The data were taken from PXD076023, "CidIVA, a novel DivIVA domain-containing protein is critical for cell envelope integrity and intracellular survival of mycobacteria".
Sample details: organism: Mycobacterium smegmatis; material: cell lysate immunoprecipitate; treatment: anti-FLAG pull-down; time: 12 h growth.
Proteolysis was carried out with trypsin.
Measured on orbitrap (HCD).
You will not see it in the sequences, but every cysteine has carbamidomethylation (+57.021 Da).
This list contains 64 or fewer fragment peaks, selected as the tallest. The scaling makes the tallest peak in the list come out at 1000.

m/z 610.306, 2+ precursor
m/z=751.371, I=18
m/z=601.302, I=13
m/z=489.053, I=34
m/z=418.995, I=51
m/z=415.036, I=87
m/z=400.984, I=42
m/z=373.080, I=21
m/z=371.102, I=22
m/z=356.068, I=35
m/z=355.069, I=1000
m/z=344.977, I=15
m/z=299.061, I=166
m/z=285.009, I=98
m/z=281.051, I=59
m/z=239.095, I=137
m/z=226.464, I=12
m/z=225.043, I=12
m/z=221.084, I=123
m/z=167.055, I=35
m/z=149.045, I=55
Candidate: QSGPVNYDLAR
Assignment confidence: 60%
Precursor neutral mass: 1218.597 Da
Annotation:
m/z=751.371, I=18 <y6+>
m/z=601.302, I=13 <parent-H2O++>
m/z=489.053, I=34 <?>
m/z=418.995, I=51 <?>
m/z=415.036, I=87 <?>
m/z=400.984, I=42 <?>
m/z=373.080, I=21 <?>
m/z=371.102, I=22 <?>
m/z=356.068, I=35 <?>
m/z=355.069, I=1000 <?>
m/z=344.977, I=15 <?>
m/z=299.061, I=166 <?>
m/z=285.009, I=98 <?>
m/z=281.051, I=59 <?>
m/z=239.095, I=137 <?>
m/z=226.464, I=12 <?>
m/z=225.043, I=12 <?>
m/z=221.084, I=123 <?>
m/z=167.055, I=35 <?>
m/z=149.045, I=55 <?>